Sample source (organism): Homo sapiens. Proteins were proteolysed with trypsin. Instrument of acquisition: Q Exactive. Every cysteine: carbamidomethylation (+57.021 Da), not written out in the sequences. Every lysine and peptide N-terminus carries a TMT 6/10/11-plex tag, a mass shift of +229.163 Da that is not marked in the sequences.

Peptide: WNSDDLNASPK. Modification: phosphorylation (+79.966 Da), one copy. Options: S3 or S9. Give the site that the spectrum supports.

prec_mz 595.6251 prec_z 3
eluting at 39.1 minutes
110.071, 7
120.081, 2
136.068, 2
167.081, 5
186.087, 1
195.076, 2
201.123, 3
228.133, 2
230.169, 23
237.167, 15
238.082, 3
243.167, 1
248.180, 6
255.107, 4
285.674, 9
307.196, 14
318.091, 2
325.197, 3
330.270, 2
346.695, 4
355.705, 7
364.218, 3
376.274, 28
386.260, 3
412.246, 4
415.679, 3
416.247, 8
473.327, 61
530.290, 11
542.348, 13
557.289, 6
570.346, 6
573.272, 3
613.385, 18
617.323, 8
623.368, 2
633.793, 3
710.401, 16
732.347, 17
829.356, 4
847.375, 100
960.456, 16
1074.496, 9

It is on S9, making the peptide WNSDDLNAS[+79.9663]PK. Fits S9, not S3: b4 at 732.347, b5 at 847.375 and b6 at 960.456.

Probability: 99%
Assignments: [(376.27, "y1"), (473.33, "y2"), (237.17, "y2^2"), (416.25, "b1"), (530.29, "b2"), (617.32, "b3"), (732.35, "b4"), (847.38, "b5"), (960.46, "b6"), (1074.50, "b7"), (542.35, "y3-H3PO4"), (613.39, "y4-H3PO4"), (307.20, "y4-H3PO4^2"), (364.22, "y5-H3PO4^2"), (186.09, "NA internal"), (228.13, "LN internal"), (318.09, "SDD internal"), (230.17, "whole tag")]